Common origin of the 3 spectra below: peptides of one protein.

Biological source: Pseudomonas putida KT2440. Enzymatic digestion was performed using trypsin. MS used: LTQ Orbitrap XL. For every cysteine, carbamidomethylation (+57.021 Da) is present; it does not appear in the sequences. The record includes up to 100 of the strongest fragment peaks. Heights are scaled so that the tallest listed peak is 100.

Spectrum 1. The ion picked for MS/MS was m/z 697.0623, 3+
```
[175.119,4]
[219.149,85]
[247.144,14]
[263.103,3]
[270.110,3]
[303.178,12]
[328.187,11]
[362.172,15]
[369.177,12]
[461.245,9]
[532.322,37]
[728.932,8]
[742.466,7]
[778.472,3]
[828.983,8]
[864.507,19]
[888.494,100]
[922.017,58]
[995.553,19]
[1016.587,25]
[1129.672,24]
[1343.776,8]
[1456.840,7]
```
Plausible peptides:
1. VFDATVLDVLKPIVFEQR, 99%
Peak labels: y1 175.119 | a2 219.149 | b2 247.144 | internal-FD 263.103 | y2 303.178 | internal-VLD 328.187 | b3 362.172 | y12(2+) 728.932 | y13(2+) 778.472 | y14(2+) 828.983 | y15(2+) 864.507 | y7 888.494 | y16(2+) 922.017 | y17(2+) 995.553 | y8 1016.587 | y9 1129.672 | y11 1343.776 | y12 1456.840

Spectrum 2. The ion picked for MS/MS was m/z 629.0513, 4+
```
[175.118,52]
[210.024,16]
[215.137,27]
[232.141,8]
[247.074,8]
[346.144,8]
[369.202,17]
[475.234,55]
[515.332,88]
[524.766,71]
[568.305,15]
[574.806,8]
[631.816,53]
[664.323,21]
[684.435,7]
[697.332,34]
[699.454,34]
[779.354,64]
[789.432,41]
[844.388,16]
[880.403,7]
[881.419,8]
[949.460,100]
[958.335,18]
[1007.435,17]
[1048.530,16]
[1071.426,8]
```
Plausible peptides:
1. FGWPMGPAYLMDVVGIDTGHHGR, 99%
Peak labels: y1 175.118 | y2 232.141 | internal-MD 247.074 | internal-MDV 346.144 | y3 369.202 | y9(2+) 475.234 | y10(2+) 524.766 | y12(2+) 631.816 | y6 664.323 | y13(2+) 697.332 | y7 779.354 | b8 844.388 | y9 949.460 | b9 1007.435 | y10 1048.530

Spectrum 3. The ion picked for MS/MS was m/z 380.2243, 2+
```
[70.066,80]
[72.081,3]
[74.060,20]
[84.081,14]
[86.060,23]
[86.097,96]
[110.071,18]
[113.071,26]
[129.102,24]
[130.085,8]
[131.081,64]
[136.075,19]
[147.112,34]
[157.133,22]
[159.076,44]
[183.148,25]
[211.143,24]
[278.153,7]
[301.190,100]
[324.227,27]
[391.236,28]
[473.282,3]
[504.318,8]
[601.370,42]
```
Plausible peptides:
1. GTPILMK, 99%
Peak labels: imm P 70.066 | imm T 74.060 | imm K-NH3 84.081 | imm L/I 86.097 | y1-H2O 129.102 | y1-NH3 130.085 | a2 131.081 | y1 147.112 | b2 159.076 | internal-PI-CO 183.148 | internal-PI 211.143 | y2 278.153 | y5(2+) 301.190 | internal-PIL 324.227 | y3 391.236 | y4 504.318 | y5 601.370

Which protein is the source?
Fatty acid oxidation complex subunit alpha (fadB, Q88L02).

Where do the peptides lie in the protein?
GTPILMK (337-343), FGWPMGPAYLMDVVGIDTGHHGR (531-553), VFDATVLDVLKPIVFEQR (603-620).

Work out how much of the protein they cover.
Residue count: 48 covered of 715 total (7%).